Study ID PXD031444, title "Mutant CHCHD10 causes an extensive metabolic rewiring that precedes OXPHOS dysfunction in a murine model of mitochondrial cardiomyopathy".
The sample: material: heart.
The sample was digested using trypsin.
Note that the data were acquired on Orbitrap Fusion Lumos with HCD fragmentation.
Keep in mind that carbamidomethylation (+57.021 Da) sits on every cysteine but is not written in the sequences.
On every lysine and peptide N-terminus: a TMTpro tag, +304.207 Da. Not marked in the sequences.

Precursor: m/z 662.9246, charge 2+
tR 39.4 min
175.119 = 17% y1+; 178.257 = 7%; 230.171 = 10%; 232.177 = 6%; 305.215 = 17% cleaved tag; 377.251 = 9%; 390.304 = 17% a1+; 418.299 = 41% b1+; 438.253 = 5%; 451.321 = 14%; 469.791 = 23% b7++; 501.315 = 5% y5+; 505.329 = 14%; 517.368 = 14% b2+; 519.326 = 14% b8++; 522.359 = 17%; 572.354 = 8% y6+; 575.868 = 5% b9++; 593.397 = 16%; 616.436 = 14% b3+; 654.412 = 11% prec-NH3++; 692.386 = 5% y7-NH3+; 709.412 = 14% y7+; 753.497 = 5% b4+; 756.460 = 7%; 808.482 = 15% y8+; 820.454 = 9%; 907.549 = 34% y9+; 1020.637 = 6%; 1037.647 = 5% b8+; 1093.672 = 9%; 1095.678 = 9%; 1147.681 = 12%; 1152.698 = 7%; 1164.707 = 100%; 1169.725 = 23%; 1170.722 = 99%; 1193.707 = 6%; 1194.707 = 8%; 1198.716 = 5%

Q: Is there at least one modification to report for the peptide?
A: The answer is no.

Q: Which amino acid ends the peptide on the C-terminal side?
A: Residue: arginine (R).

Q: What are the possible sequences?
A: IVVHAGGVIR [0.99]

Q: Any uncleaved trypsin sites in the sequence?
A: None.